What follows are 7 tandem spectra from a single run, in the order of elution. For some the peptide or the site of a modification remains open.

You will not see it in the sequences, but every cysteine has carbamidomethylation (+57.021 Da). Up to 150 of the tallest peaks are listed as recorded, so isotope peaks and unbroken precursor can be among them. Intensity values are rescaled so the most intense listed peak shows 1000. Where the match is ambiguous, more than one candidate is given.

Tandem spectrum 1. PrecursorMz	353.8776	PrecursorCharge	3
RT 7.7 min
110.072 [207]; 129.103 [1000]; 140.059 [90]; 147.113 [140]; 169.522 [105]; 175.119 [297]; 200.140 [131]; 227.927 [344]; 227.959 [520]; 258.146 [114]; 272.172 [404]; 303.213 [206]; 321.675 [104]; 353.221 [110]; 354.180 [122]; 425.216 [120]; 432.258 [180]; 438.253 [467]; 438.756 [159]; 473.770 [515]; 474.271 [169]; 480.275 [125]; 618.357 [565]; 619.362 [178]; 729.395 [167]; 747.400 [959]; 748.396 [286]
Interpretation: IAKESVEKR
Confidence in the match: 99%
Assigned peaks: 175.12 y1, 200.14 internal AK, 258.15 internal KE, 303.21 y2, 432.26 y3, 438.25 y7²⁺, 438.76 y7²⁺+i, 473.77 y8²⁺, 474.27 y8²⁺+i, 618.36 y5, 619.36 y5+i, 729.40 y6-H2O, 747.40 y6

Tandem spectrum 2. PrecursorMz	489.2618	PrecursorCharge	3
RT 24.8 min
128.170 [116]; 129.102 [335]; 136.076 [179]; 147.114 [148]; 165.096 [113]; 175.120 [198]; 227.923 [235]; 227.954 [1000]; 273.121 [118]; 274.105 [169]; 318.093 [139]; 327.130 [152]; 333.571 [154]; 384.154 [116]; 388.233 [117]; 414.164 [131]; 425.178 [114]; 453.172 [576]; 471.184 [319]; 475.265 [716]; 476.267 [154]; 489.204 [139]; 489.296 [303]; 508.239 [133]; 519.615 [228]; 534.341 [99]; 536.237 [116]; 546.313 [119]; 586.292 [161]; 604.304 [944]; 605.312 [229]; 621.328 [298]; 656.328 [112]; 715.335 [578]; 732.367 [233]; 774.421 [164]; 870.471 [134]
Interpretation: unknown

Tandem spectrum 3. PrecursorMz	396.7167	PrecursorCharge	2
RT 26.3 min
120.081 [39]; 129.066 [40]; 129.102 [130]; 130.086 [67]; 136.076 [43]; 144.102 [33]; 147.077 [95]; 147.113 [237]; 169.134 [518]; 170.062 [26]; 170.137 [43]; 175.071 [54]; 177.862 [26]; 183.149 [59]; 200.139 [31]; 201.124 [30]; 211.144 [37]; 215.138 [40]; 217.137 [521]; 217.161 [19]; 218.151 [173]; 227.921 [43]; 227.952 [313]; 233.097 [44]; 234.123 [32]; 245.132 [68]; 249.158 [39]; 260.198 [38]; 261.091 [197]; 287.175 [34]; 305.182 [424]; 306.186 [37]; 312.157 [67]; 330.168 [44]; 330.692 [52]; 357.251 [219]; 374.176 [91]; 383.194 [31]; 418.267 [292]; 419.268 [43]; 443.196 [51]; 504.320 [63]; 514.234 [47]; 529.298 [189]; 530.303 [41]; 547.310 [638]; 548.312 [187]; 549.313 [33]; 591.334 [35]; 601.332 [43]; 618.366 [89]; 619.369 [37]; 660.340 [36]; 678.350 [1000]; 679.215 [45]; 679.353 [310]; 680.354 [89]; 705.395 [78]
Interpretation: SSNFPIK
Confidence in the match: 95%
Assigned peaks: 120.08 imm. F, 129.10 y1-H2O, 130.09 y1-NH3, 147.08 a2, 147.11 y1, 175.07 b2, 260.20 y2, 357.25 y3, 504.32 y4, 601.33 y5-NH3, 618.37 y5, 619.37 y5+i, 705.40 y6

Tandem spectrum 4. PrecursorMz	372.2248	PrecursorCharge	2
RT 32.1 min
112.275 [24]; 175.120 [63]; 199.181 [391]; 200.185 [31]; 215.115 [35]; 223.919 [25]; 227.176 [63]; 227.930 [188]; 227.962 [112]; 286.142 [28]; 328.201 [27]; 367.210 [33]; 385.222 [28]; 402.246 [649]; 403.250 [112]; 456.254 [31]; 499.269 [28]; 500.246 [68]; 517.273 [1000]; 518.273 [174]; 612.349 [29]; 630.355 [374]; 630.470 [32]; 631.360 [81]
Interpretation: LLDGLGR
Confidence in the match: 85%
Assigned peaks: 175.12 y1, 199.18 a2, 200.19 a2+i, 215.12 y2-NH3, 227.18 b2, 286.14 internal LDG, 328.20 y3-NH3, 385.22 y4-NH3, 402.25 y4, 403.25 y4+i, 499.27 y5-H2O, 500.25 y5-NH3, 517.27 y5, 518.27 y5+i, 612.35 y6-H2O, 630.36 y6, 631.36 y6+i

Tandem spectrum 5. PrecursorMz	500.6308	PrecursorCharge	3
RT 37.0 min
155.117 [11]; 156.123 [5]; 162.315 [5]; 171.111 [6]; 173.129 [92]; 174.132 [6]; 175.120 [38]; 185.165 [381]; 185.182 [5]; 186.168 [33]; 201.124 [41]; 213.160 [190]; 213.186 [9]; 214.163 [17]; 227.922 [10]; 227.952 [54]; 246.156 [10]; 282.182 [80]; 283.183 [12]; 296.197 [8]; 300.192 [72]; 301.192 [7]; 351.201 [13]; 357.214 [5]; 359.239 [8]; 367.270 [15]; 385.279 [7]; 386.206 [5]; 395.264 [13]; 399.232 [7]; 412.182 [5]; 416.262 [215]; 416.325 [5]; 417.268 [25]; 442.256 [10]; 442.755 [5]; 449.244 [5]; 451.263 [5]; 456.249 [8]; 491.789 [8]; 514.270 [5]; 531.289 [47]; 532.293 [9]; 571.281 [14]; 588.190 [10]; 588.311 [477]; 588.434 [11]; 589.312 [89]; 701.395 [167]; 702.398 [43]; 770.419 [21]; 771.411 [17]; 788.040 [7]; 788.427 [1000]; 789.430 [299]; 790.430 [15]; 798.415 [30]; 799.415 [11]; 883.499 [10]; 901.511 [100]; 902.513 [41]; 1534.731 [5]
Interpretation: none found
Seems to contain ions of: VLSIGDGIAR, charge 2, m/z 500.79; its peaks: 175.12 y1, 213.16 b2, 246.16 y2, 300.19 b3, 359.24 y3, 416.26 y4, 531.29 y5, 588.31 y6, 701.40 y7, 788.43 y8, 901.51 y9

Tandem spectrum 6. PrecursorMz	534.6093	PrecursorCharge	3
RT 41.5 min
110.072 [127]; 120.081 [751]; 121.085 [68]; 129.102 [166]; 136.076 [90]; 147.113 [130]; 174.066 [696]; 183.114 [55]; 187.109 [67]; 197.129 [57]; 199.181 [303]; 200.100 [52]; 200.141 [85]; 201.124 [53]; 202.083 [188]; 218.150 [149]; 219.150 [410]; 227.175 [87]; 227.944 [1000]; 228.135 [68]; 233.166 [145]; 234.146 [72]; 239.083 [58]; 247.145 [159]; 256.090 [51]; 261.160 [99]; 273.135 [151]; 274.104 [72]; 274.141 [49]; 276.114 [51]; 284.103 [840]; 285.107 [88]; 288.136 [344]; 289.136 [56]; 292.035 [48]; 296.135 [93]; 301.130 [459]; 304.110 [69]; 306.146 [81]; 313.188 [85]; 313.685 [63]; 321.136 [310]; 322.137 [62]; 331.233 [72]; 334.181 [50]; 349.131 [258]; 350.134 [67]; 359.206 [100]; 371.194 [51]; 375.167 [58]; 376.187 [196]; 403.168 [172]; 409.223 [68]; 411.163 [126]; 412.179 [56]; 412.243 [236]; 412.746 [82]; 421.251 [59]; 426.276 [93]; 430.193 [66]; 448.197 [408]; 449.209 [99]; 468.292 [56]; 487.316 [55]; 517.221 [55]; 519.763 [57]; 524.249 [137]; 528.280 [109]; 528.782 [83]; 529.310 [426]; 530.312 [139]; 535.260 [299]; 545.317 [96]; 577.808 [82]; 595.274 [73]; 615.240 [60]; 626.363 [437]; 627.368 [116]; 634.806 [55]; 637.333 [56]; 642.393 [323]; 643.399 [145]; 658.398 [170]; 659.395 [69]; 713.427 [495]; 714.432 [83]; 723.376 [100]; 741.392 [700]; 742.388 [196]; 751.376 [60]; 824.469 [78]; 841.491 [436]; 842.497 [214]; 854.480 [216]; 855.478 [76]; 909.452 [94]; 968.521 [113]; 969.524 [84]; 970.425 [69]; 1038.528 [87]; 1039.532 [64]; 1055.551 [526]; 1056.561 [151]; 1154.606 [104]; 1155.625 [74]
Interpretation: unidentified

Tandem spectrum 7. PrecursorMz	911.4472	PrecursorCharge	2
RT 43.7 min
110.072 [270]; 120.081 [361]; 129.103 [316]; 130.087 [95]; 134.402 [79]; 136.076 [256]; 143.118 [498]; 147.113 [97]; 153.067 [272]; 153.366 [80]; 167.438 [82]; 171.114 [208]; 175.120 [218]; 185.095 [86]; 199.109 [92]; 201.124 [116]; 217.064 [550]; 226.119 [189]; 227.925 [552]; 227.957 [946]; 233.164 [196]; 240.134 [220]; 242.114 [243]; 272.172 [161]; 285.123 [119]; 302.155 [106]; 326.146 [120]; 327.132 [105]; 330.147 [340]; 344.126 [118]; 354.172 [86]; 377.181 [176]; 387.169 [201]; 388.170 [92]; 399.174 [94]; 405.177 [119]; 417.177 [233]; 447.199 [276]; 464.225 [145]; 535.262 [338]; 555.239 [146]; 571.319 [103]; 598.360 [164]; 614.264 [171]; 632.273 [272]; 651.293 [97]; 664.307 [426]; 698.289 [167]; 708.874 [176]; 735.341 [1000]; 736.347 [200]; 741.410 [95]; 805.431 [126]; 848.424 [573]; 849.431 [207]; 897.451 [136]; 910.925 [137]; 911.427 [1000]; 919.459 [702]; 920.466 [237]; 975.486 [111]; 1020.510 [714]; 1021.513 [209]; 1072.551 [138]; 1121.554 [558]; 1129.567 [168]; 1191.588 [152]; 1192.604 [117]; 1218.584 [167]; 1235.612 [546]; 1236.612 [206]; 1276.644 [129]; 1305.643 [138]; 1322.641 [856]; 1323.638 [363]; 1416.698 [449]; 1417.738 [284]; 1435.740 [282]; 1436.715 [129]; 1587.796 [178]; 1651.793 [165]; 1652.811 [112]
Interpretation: none found

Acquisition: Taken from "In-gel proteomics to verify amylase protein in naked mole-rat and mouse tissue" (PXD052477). Organisms in this study: Mus musculus and Heterocephalus glaber. Experimental condition: extract: in-gel tryptic digest. Peptides were produced with trypsin as the protease. The measurements used Orbitrap Exploris 480 as the mass spectrometer and HCD for fragmentation.